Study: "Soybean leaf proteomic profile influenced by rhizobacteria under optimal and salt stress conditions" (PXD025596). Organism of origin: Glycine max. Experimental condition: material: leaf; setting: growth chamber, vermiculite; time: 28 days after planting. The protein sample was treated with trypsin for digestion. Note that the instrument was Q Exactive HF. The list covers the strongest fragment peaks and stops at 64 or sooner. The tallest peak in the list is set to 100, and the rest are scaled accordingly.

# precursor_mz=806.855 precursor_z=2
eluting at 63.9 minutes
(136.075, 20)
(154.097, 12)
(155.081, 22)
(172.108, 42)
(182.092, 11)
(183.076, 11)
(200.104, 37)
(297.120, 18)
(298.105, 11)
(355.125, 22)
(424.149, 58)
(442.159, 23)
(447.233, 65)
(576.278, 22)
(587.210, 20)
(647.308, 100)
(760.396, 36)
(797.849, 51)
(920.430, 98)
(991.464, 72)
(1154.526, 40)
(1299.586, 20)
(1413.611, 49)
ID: QADGSYAC(+57.02)IAESANR
Assignment confidence: 99%
PTMs: carbamidomethylation on C8
Chemical formula: C64H101N21O26S
Calculated mass: 1611.6947 Da
Cleavages seen: 8 of 14
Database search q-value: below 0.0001
Order not shown by the fragments: Q1-A2, D3-S5, S12-R15
What each peak is: 447.233 y4, 576.278 y5, 647.308 y6, 760.396 y7, 920.430 y8, 991.464 y9, 1154.526 y10, 1413.611 y13, 200.104 b2, 182.092 b2-H2O, 183.076 b2-NH3, 297.120 b3-H2O, 298.105 b3-NH3, 355.125 b4-NH3, 442.159 b5-NH3, 172.108 a2, 797.849 prec-H2O++, 136.075 immonium Y